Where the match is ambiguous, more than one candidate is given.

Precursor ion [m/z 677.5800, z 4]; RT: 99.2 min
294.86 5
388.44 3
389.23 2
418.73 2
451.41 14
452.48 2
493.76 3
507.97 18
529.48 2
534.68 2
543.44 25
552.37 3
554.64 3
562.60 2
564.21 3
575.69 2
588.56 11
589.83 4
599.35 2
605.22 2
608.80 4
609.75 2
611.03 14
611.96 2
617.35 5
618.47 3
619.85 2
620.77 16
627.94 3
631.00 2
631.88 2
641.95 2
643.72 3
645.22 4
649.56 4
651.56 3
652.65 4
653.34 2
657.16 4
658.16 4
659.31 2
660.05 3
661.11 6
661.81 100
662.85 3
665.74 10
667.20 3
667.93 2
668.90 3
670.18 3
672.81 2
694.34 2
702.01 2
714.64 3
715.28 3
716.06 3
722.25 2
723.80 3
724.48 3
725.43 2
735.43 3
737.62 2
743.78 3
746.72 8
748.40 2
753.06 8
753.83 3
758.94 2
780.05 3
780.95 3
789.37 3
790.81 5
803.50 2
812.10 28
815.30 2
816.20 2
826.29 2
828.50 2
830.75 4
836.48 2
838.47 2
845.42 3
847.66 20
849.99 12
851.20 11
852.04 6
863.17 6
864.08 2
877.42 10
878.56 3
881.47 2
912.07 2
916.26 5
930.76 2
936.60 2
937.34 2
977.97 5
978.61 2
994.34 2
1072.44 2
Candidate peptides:
1. (tmtpro)-PSQMEHAMETMM(ox)FTFHK(tmtpro), probability 75%
2. (tmtpro)-PSQMEHAMETM(ox)MFTFHK(tmtpro), probability 20%
Positional isomers that this scan does not fully resolve.
Protein: Protein S100-A10 (S100A10, P60903); Protein's organism: Homo sapiens; Measured neutral mass: 2706.291 Da
Interpreted peaks, taking the likeliest candidate:
y1 +K(tmtpro) 451.41
y2 +H 588.56
y3 +F 735.43
y10++ 812.10
y11++ +A 847.66
y12+++ +H 611.03
b3 +(tmtpro)-PSQ 617.35
b4 +M 748.40
b5 +E 877.42
b6++ +H 507.97
b7++ +A 543.44
b16+++ 753.06
y1 isotope 452.48
b5 isotope 878.56

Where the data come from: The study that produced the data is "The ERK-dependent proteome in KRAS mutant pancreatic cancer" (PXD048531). The sample comes from Homo sapiens. Urea lysis, reduction/alkylation, LysC/trypsin digestion, TMTpro 16-plex labelling, high-pH RP fractionation (24 proteome fractions; Fe-NTA then TiO2 phosphoenrichment), nanoLC C18 120 min on Orbitrap Fusion Lumos, SPS-MS3 for proteome, HCD MS2 for phosphoproteome. Conditions of this sample: material: cultured cells; health: pancreatic ductal adenocarcinoma (KRAS mutant); extract: total peptides (global proteome); multiplexed conditions: SCH772984 1 uM vs vehicle (DMSO), 1 h and 24 h; fraction: 15. Proteins were digested with trypsin. The measurements used Orbitrap Fusion Lumos as the mass spectrometer and CID for fragmentation. Fragments were measured at unit resolution, so match them within 0.5 m/z.